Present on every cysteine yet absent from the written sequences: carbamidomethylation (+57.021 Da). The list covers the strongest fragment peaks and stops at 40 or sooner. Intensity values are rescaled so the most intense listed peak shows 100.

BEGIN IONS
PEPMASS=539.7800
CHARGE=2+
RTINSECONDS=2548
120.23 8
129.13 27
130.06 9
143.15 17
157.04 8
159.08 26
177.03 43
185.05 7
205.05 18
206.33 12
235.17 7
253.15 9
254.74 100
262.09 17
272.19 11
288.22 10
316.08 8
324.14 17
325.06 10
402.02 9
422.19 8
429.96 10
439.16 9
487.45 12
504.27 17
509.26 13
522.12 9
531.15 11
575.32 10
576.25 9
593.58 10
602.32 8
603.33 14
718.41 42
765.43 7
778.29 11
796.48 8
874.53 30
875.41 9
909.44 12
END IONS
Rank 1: GFGVDVGGSGVK
Posterior probability: 0.90
Also possible: none
Modifications: none; Molecular formula: C47H75N13O16; Backbone bonds with an ion: 5 of 11; Protein: Polyphosphate glucokinase (MSMEG_2760, A0QW03); Protein positions: 21-32; Organism: Mycolicibacterium smegmatis; Residues whose order the peaks leave open: G1-F2, G7-K12
What each peak is: y1-H2O = 129.13; a2 = 177.03; b2 = 205.05; b3 = 262.09; y6 = 504.27; b6 = 575.32; y7 = 603.33; y8 = 718.41; y10 = 874.53; y10 isotope = 875.41

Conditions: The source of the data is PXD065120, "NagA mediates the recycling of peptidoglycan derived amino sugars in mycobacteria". Organism: Mycolicibacterium smegmatis. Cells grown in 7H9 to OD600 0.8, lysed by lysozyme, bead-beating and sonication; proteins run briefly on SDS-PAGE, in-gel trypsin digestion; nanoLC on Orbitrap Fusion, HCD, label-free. Sample details: material: whole cells; medium: Middlebrook 7H9; time: mid-exponential phase (OD600 0.8); genotype: nagA deletion mutant. The peptides come from proteins digested with trypsin. What were the spectra measured on? Orbitrap Fusion. Fragment m/z values are accurate only to about 0.5.